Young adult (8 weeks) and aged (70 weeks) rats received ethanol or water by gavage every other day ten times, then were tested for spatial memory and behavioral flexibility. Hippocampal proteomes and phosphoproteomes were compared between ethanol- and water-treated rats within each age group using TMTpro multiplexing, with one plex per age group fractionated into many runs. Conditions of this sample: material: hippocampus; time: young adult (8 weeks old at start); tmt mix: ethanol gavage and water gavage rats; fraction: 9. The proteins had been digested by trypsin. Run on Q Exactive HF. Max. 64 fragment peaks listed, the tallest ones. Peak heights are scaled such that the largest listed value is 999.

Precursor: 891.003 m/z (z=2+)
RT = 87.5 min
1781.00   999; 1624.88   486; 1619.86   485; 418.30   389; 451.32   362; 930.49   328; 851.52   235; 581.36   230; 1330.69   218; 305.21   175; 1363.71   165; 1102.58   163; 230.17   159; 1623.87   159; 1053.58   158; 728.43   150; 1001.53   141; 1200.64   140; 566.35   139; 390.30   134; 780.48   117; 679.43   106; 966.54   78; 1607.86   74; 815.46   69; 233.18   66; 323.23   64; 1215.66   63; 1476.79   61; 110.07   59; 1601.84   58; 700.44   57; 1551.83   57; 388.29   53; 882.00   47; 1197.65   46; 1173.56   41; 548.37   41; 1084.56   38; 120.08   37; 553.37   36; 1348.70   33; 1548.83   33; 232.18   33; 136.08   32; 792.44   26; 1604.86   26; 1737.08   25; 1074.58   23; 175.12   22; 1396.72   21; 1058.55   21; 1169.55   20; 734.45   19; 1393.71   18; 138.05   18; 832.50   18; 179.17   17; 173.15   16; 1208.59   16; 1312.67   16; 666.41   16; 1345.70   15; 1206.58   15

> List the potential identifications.
1) [TMTpro]-LYFSDATLDK[TMTpro] [almost certain]

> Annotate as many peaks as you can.
- y1, 451.32
- y2, 566.35
- y3, 679.43
- y4, 780.48
- y5, 851.52
- y6, 966.54
- y7, 1053.58
- y8, 1200.64
- y9, 1363.71
- b1, 418.30
- b2, 581.36
- b3, 728.43
- b4, 815.46
- b5, 930.49
- b6, 1001.53
- b7, 1102.58
- b8, 1215.66
- b9, 1330.69
- y9-H2O, 1345.70
- b7-H2O, 1084.56
- b8-H2O, 1197.65
- b9-H2O, 1312.67
- a1, 390.30
- a2, 553.37
- a3, 700.44
- a7, 1074.58
- p-H2O 2+, 882.00
- p, 1781.00
- Imm-F, 120.08
- Imm-Y, 136.08
- cleaved tag, 305.21